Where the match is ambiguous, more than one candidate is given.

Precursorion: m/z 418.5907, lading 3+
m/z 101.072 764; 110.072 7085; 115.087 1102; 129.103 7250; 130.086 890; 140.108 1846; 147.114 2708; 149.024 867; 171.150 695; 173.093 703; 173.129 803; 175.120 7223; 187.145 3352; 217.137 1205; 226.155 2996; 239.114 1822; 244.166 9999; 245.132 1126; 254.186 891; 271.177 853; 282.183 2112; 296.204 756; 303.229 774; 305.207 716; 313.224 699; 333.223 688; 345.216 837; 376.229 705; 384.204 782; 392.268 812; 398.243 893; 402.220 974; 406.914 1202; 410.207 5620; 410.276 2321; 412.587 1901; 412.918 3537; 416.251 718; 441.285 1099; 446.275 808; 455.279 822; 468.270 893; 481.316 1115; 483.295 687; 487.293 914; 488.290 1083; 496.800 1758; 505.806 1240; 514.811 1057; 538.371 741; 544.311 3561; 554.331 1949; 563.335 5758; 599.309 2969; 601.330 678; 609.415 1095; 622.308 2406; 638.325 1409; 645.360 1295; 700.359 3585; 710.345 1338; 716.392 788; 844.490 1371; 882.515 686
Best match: KPK(+56.03)KATGAATPK
Assignment confidence: 60%
Runners-up: K(+56.03)PKKATGAATPK [25%]
The peaks do not settle the modification site.
Observed mass: 1252.750 Da
Matched peaks, taking the likeliest candidate: y1-18 129.103, y1-17 130.086, y1 147.114, int(AT) 173.093, b2 226.155, y2 244.166, int(PK(+56.03)-28) 254.186, int(PK(+56.03)) 282.183, b5-18^2 296.204, b5^2 305.207, int(K(+56.03)K) 313.224, y3 345.216, b3-18 392.268, y4-18 398.243, b3 410.276, precursor-18^3 412.587, precursor-17^3 412.918, y4 416.251, b9-18^2 446.275, b9^2 455.279, int(PK(+56.03)KA) 481.316, y5 487.293, b10-18^2 496.800, b10^2 505.806, y10^2 514.811, b4 538.371, y6 544.311, b11^2 554.331, y11^2 563.335, b5 609.415, y7 645.360, y8 716.392, y9 844.490

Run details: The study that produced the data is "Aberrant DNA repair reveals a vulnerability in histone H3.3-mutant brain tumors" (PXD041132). In terms of species, the sample is from Homo sapiens. Sample conditions: strain: U2OS; material: cells (histone gel bands from total extract). Enzyme: trypsin. Precursors were fragmented using HCD; instrument: Q Exactive HF.